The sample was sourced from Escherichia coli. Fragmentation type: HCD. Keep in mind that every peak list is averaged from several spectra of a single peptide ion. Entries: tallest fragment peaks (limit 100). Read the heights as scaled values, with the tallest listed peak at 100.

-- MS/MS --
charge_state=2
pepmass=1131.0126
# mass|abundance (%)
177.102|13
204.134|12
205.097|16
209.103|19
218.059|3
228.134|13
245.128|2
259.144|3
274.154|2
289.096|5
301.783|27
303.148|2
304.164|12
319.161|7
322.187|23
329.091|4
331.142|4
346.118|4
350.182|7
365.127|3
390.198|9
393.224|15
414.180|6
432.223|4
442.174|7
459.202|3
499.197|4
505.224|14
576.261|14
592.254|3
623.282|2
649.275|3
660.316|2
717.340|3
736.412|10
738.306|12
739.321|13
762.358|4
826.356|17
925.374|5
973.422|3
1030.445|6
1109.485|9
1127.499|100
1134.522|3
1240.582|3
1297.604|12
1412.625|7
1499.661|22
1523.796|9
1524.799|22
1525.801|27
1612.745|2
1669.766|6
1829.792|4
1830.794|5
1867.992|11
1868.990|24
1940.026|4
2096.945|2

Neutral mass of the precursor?
With 1.00728 as the proton mass, (m/z − 1.00728) × 2 = 2260.011 Da.

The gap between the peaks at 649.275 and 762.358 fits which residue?
Spacing 113.083 -> leucine or isoleucine (L/I), residue mass 113.084.

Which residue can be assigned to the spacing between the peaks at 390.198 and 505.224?
Observed difference: 115.026. Matching residue: aspartate (D). Residue mass: 115.027.

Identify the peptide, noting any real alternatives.
GFVQC(cam)GISDGLPGFSYADADGK
Match probability: 99%

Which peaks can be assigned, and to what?
204.134 (y_2); 319.161 (y_3); 390.198 (y_4); 505.224 (y_5); 576.261 (y_6); 739.321 (y_7); 826.356 (y_8); 973.422 (y_9); 1030.445 (y_10); 1127.499 (y_11); 1240.582 (y_12); 1297.604 (y_13); 1412.625 (y_14); 1499.661 (y_15); 1612.745 (y_16); 1669.766 (y_17); 1829.792 (y_18); 205.097 (b_2); 304.164 (b_3); 432.223 (b_4); 592.254 (b_5); 649.275 (b_6); 762.358 (b_7); 1134.522 (b_11); 1109.485 (y_11-18); 177.102 (a_2); 218.059 (internal-C(cam)G); 228.134 (internal-VQ); 289.096 (internal-QC(cam)); 331.142 (internal-C(cam)GI); 346.118 (internal-QC(cam)G); 459.202 (internal-QC(cam)GI); 623.282 (internal-PGFSYA); 1830.794 (y_18 13C)